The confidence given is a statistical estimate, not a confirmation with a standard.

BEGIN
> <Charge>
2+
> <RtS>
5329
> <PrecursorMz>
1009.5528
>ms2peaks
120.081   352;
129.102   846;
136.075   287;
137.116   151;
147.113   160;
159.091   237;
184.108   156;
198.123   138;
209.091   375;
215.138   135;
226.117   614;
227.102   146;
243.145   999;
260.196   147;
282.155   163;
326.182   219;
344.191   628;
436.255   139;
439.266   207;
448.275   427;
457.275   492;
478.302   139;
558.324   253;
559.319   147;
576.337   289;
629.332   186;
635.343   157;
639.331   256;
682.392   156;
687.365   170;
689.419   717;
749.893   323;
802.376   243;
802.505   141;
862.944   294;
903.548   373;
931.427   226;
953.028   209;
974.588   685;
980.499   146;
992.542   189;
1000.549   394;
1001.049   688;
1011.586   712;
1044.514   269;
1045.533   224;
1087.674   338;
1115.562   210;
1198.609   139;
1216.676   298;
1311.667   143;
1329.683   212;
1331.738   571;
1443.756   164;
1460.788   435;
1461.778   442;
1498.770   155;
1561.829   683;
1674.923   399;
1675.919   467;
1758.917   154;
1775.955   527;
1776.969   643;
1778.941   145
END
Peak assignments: y1 +K (147.113); y2 +L (260.196); y4 +ST (448.275); y5 +Q (576.337); y6 +L (689.419); y7 +I (802.505); y8 +T (903.548); y9 +A (974.588); y10 +I (1087.674); y12 +DE (1331.738); y13 +E (1460.788); y14 +T (1561.829); y15 +L (1674.923); y16 +T (1775.955); b2 +NK (243.145); b3 +T (344.191); b4 +L (457.275); b5 +T (558.324); b6 +E (687.365); b8 +DE (931.427); b9 +I (1044.514); b10 +A (1115.562); b12 +TI (1329.683); b16 (1758.917); y1-18 (129.102); y5-17 (559.319); y13-17 (1443.756); b2-17 (226.117); b3-18 (326.182); b4-18 (439.266); b11-18 (1198.609); b12-18 (1311.667); precursor-18^2 (1000.549); precursor-17^2 (1001.049); int TL (215.138); y15+i (1675.919); y16+i (1776.969)
Best candidate: NKTLTEDEIATILQSTLK (99%)
Monoisotopic mass: 2017.0943 Da
Error: -1.6 ppm
Share of listed intensity explained: 69%
Taxon: Homo sapiens
Measured neutral mass: 2017.091 Da
Residues the ladder does not order: N1-K2, D7-E8, S15-T16

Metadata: Sample species: Homo sapiens. The sample was digested using trypsin. Fragmentation technique: HCD.